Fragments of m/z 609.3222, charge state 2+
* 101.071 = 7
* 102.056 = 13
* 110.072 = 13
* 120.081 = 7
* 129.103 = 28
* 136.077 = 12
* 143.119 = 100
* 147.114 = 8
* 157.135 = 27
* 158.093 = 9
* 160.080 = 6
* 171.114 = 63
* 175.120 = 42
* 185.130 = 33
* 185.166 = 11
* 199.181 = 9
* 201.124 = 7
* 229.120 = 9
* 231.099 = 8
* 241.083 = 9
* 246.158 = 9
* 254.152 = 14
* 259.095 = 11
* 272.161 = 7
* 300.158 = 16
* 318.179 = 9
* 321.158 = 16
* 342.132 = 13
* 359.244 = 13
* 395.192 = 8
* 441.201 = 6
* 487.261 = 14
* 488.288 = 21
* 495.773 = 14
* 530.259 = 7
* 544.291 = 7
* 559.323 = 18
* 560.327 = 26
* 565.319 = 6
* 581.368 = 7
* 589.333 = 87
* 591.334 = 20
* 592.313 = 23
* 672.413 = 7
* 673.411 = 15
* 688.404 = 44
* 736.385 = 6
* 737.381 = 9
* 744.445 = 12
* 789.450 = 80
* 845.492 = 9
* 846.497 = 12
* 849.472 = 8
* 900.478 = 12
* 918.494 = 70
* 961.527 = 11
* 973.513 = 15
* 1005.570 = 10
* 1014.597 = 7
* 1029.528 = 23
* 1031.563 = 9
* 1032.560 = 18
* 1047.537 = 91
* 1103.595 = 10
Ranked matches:
* AVEETVTELAR - 0.90
Mods: none; Precursor error: -0.1 ppm; Intensity explained: 63%; Protein: 6-phosphogluconate dehydrogenase, decarboxylating (DEACI_3355, A0A8S0XCN4); Location: 72-82; Order not fixed by the main ion series: A1-V2
Explained peaks:
mz,ion
102.06,imm. E
143.12,a2
157.14,internal-LA-CO
158.09,y1-NH3
171.11,b2
175.12,y1
185.13,internal-LA
201.12,internal-TV
229.12,internal-VE
231.10,internal-ET
241.08,internal-EE-H2O
246.16,y2
259.10,internal-EE
272.16,a3
300.16,b3
359.24,y3
488.29,y4
589.33,y5
688.40,y6
789.45,y7
900.48,y8-H2O
918.49,y8
1029.53,y9-H2O
1047.54,y9

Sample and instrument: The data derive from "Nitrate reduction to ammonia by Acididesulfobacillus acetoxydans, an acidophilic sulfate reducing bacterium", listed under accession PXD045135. Sample origin: Acididesulfobacillus acetoxydans. Sample details: strain: DSM 29876; material: cells; medium: anoxic basal medium with glycerol and yeast extract; time: mid-exponential phase; treatment: nitrate as electron acceptor (20 mM nitrate). Digestion: trypsin. Fragmentation: HCD; instrument: Orbitrap Exploris 480.